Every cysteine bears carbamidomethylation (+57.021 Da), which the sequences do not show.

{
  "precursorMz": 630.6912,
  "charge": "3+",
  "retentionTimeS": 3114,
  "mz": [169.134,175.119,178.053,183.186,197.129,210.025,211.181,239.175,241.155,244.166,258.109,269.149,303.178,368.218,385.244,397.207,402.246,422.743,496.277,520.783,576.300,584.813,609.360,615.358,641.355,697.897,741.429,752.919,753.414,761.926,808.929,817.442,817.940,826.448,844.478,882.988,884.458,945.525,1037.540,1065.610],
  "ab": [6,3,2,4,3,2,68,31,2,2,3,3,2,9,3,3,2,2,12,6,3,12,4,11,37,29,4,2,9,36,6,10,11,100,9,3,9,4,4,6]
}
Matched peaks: 175.119 [y1], 303.178 [y3], 402.246 [y4], 615.358 [y6], 884.458 [y9], 520.783 [y10 2+], 584.813 [y11 2+], 641.355 [y12 2+], 697.897 [y13 2+], 761.926 [y14 2+], 826.448 [y15 2+], 882.988 [y16 2+], 239.175 [b2], 368.218 [b3], 496.277 [b4], 609.360 [b5], 576.300 [y11-NH3 2+], 752.919 [y14-H2O 2+], 753.414 [y14-NH3 2+], 817.442 [y15-H2O 2+], 817.940 [y15-NH3 2+], 211.181 [a2], 945.525 [precursor 2+], 258.109 [EQ internal]
Plausible peptides:
- [Delta:H(2)C(2)]-VLEQIIQRPGDNVVAGR (confidence 85%)
Mods: an acetaldehyde adduct on the N-terminus
Error: +1.8 ppm
Backbone bonds with an ion: 12 of 16
Species: Synechocystis sp.
Measured neutral mass: 1889.052 Da
Residues whose order the peaks leave open: P9-D11, N12-V13, A15-G16

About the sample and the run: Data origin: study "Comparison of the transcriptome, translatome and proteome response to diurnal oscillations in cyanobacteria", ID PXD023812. Organism(s): Synechocystis sp. PCC 6803 substr. GT-I. The study asks why oscillating transcription under day-night cycles does not translate into oscillating protein levels in cyanobacteria. Synechocystis sp. PCC 6803 was grown in a turbidostat photobioreactor under an artificial sinusoidal day-night light regime and sampled at five diurnal time points in duplicate. The runs are the shotgun proteomics layer of a transcriptome, translatome and proteome comparison. The sample: strain: PCC 6803 substrain GT-I; material: cells; medium: BG-11; setting: turbidostat photobioreactor, artificial day-night light regime, 7% CO2. Proteins were digested with trypsin. Instrument: Q Exactive HF, HCD.